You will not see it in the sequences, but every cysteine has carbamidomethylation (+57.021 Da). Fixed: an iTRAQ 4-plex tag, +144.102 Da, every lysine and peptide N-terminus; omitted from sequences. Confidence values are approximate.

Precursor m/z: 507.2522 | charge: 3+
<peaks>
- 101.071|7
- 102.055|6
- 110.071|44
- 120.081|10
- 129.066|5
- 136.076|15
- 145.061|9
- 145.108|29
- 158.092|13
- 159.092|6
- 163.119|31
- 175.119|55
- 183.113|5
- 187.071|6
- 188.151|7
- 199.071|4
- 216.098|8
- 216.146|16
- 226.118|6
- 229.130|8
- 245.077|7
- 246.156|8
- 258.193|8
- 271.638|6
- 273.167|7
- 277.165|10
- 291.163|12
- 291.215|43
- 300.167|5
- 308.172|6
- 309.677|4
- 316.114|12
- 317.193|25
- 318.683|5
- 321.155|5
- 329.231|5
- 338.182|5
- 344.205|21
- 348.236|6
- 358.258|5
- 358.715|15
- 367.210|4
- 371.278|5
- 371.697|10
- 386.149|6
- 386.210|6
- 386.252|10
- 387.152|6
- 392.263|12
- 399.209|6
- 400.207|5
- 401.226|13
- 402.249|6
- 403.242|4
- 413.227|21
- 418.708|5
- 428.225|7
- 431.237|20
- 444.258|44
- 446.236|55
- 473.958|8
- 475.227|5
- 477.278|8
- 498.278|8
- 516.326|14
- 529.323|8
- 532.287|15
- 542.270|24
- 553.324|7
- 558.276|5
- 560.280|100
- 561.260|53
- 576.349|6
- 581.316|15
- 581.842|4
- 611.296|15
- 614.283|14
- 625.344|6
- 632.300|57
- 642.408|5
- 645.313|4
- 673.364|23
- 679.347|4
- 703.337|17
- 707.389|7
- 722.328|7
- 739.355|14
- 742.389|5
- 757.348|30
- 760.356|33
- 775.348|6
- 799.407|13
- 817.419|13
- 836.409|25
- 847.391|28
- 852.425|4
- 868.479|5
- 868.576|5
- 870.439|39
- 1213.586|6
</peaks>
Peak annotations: 101.071 -> imm Q, 102.055 -> imm E, 129.066 -> internal GA, 145.061 -> internal SG, 145.108 -> tag ion, 158.092 -> y1-NH3, 175.119 -> y1, 187.071 -> internal AD, 188.151 -> a1, 216.098 -> internal QS, 216.146 -> b1, 229.130 -> y2-NH3, 245.077 -> internal DE, 246.156 -> y2, 300.167 -> y3-NH3, 316.114 -> internal ADE, 317.193 -> y3, 344.205 -> b2, 387.152 -> internal AADE, 403.242 -> a3, 413.227 -> b3-H2O, 428.225 -> y4-H2O, 431.237 -> b3, 446.236 -> y4, 532.287 -> a4, 542.270 -> b4-H2O, 560.280 -> b4, 561.260 -> y5, 614.283 -> y6-H2O, 632.300 -> y6, 673.364 -> b5, 703.337 -> y7, 742.389 -> b6-H2O, 760.356 -> y8, 799.407 -> b7-H2O, 817.419 -> b7, 847.391 -> y9, 870.439 -> b8-H2O
Candidate peptides:
1. AQSELSGAADEAAR [99%]
PTMs: only the fixed ones
Molecular formula: C58[13C]3H102N19[15N]O25
Share of listed intensity explained: 56%
Cleavages seen: 13 of 13
Taxon: Mus musculus
Neutral mass: 1518.735 Da

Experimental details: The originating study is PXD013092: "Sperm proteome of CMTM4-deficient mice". organism=Mus musculus. Sample conditions: material: sperm; itraq mix: Cmtm4 knockout and wild type. The proteins were cleaved with trypsin. For these measurements the instrument was Q Exactive.